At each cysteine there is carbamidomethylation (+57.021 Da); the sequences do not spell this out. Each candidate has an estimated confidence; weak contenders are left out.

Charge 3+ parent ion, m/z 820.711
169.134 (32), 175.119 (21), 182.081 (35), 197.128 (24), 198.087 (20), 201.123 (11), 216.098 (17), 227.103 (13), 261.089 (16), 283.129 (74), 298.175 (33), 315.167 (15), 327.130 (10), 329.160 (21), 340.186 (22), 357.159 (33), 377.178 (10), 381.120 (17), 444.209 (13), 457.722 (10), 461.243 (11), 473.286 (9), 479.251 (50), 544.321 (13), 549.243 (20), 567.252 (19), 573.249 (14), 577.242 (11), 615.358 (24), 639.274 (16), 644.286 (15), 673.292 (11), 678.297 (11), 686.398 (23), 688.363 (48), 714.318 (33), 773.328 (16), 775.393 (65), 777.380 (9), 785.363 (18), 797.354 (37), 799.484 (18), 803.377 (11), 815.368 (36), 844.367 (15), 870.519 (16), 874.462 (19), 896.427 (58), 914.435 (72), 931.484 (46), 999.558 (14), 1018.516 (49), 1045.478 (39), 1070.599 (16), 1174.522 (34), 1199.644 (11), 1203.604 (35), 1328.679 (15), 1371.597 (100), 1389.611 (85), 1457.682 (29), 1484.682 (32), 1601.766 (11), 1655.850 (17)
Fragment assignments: 182.081 is y1 +Y | 283.129 is y2 +T | 479.251 is y4 +PV | 567.252 is b5 | 714.318 is b6 +F | 815.368 is b7 +T | 914.435 is b8 +V | 457.722 is b8++ | 1045.478 is b9 +M | 1174.522 is b10 +E | 1389.611 is b12 +NT | 1601.766 is b14 +LV | 461.243 is y4-H2O | 549.243 is b5-H2O | 797.354 is b7-H2O | 896.427 is b8-H2O | 1371.597 is b12-H2O | 1484.682 is b13-H2O | 169.134 is int. PV-CO | 197.128 is int. PV | 198.087 is int. NT-H2O | 201.123 is int. TV | 216.098 is int. NT | 261.089 is int. ME | 298.175 is int. PVT | 357.159 is int. CPV | 381.120 is int. GYC
Proposed peptide: HENSVFTVMENTLVGYCPVTY
Match confidence: high, 99%
Alternatives: none in contention
Modified residues: only the fixed ones | Matched intensity: 57% | Bond coverage: 11 of 20 | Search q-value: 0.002 | Protein: Vitellogenin (NEMVEDRAFT_v1g205229, A7S177) | Taxon: Nematostella vectensis | Observed mass: 2459.111 Da | Termini: one end was not made by the enzyme | Residues whose order the peaks leave open: H1-V5, N11-T12, L13-V14, G15-C17, P18-V19

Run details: Material from Nematostella vectensis was analysed. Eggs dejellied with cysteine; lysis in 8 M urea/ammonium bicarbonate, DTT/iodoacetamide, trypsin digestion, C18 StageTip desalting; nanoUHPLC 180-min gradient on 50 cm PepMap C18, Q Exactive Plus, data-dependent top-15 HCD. Proteolysis was carried out with trypsin. Where isotope peaks gave a fragment's charge, it was converted to its singly charged m/z.